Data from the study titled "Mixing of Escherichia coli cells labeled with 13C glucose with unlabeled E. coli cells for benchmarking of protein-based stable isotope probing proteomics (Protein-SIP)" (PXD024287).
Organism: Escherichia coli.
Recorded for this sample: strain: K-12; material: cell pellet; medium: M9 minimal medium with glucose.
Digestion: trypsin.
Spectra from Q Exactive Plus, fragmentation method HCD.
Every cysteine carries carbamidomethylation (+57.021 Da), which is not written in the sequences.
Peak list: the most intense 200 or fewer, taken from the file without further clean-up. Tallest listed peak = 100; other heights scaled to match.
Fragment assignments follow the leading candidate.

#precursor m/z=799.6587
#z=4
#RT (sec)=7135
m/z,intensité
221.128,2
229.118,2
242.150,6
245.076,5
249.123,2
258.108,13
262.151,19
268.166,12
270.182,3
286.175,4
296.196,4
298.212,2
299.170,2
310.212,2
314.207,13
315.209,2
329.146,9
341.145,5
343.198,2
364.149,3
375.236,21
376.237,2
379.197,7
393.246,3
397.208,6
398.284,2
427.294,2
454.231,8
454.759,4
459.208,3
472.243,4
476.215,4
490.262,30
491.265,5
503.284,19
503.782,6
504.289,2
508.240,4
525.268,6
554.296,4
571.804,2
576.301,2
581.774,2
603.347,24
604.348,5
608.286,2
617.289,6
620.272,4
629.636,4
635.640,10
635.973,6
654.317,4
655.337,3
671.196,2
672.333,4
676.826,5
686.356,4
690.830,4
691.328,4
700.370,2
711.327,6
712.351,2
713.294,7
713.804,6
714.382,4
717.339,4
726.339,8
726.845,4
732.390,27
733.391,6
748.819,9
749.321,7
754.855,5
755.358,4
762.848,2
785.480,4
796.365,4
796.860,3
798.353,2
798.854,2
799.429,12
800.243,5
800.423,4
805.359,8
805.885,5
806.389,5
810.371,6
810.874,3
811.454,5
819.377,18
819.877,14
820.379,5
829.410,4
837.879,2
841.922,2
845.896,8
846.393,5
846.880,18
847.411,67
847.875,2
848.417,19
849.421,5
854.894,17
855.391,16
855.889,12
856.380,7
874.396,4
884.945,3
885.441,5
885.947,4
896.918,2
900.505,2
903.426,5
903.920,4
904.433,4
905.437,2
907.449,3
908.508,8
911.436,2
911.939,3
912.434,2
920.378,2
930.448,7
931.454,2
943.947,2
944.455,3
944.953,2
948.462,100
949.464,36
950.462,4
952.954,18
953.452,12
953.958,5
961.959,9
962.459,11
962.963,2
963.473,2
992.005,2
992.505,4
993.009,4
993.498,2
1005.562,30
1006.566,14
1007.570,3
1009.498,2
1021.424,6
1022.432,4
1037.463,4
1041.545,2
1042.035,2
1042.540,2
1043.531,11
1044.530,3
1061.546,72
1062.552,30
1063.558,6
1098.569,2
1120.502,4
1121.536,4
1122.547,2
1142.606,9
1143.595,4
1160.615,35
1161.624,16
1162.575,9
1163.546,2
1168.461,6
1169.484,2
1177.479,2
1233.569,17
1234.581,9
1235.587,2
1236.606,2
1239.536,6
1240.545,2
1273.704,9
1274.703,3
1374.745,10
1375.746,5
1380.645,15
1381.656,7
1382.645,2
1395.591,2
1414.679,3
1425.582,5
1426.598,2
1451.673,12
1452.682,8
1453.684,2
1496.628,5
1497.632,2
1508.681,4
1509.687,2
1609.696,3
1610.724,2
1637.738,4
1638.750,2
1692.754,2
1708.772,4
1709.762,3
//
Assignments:
mz,ion
948.462,y8
1061.546,y9
847.411,y7
949.464,y8 iso1
1160.615,y10
490.262,y4
1062.552,y9 iso1
732.390,y6
603.347,y5
375.236,y3
262.151,y2
848.417,y7 iso1
819.377,b15²⁺
952.954,b18-H2O²⁺
854.894,b16²⁺
1233.569,b11
1161.624,y10 iso1
855.391,b16²⁺ iso1
1380.645,b12
819.877,b15²⁺ iso1
314.207,b3
258.108,internal AGE
953.452,b18-H2O²⁺ iso1
855.889,b16²⁺ iso2
1451.673,b13
268.166,internal AIT-H2O
1043.531,y9-H2O
962.459,b18²⁺ iso1
1374.745,y12
1142.606,y10-H2O
329.146,internal AGEA
1234.581,b11 iso1
961.959,b18²⁺
1273.704,y11
726.339,b13²⁺
1452.682,b13 iso1
845.896,b16-H2O²⁺
1381.656,b12 iso1
930.448,y8-H2O
810.371,b15-H2O²⁺
733.391,y6 iso1
617.289,b11²⁺
1063.558,y9 iso2
846.393,b16-H2O²⁺ iso1
491.265,y4 iso1
604.348,y5 iso1
754.855,b14²⁺
1375.746,y12 iso1
820.379,b15²⁺ iso2
953.958,b18-H2O²⁺ iso2
245.076,internal DE
849.421,y7 iso2
1637.738,b15
950.462,y8 iso2
755.358,b14²⁺ iso1
726.845,b13²⁺ iso1
286.175,internal AIT
296.196,b3-H2O
691.328,b12²⁺ iso1
690.830,b12²⁺
508.240,b9-H2O²⁺
714.382,y6-H2O
1708.772,b16
1508.681,b14
717.339,b13-H2O²⁺
829.410,y7-H2O
1143.595,y10-NH3
810.874,b15-H2O²⁺ iso1
459.208,internal LTDE
911.939,b17²⁺ iso1
1274.703,y11 iso1
364.149,internal TFD
1044.530,y9-H2O iso1
1709.762,b16 iso1
249.123,internal TF
1509.687,b14 iso1
608.286,b11-H2O²⁺
931.454,y8-H2O iso1
376.237,y3 iso1
581.774,b10²⁺
571.804,y10-H2O²⁺
912.434,b17²⁺ iso2
427.294,internal ITLV
1009.498,b19-H2O²⁺
229.118,internal ID
221.128,internal TF-CO
1235.587,b11 iso2
576.301,b5
962.963,b18²⁺ iso2
1638.750,b15 iso1
963.473,b18²⁺ iso3
911.436,b17²⁺
315.209,b3 iso1
1453.684,b13 iso2
Rank 1: IVTFDGDREEAFAGEAITLVLTDEIDISR, very high, 99%
Mods: none
Chemical formula: C140H223N35O50
Theoretical neutral mass: 3194.5983 Da
Intensity explained: 68%
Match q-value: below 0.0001
Source protein: Sulfate adenylyltransferase subunit 1 (cysN, Q8X7X7)
Residues: 292-320
Species: Escherichia coli
Order taken from the database: I1-T3, F4-D5, G6-E10, S28-R29